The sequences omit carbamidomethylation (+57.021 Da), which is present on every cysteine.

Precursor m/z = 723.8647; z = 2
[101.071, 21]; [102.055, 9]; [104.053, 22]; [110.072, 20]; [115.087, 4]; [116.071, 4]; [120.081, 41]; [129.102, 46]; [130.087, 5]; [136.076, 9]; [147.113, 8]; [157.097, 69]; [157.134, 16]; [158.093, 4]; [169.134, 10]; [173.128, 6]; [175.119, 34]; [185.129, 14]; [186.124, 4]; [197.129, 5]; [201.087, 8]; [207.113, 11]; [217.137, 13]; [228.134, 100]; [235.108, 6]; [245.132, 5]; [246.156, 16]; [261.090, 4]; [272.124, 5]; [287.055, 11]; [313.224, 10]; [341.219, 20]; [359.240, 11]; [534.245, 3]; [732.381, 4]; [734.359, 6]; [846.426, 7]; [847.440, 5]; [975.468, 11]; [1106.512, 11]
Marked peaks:
ion	m/z
b2	228.134
b1	157.097
a1	129.102
y1	175.119
imm(M)	104.053
b3	341.219
y2	246.156
int(AI-28)	157.134
int(AI)	185.129
int(IM-28)	217.137
y8	975.468
y3	359.240
y9	1106.512
a3	313.224
imm(E)	102.055
y7	846.426
int(IM)	245.132
int(ME)	261.090
y1-17	158.093
y6	732.381
Sequence: (+43.01)-LAIMENCNVLAR
Confidence in the match: 0.90
Modifications: carbamylation on the N-terminus
Theoretical neutral mass: 1445.7119 Da
Bond coverage: 9 of 11
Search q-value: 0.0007
Measured neutral mass: 1445.715 Da
Order not fixed by the main ion series: C7-V9

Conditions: Proteins were proteolysed with trypsin. Data were collected with HCD fragmentation on Q Exactive.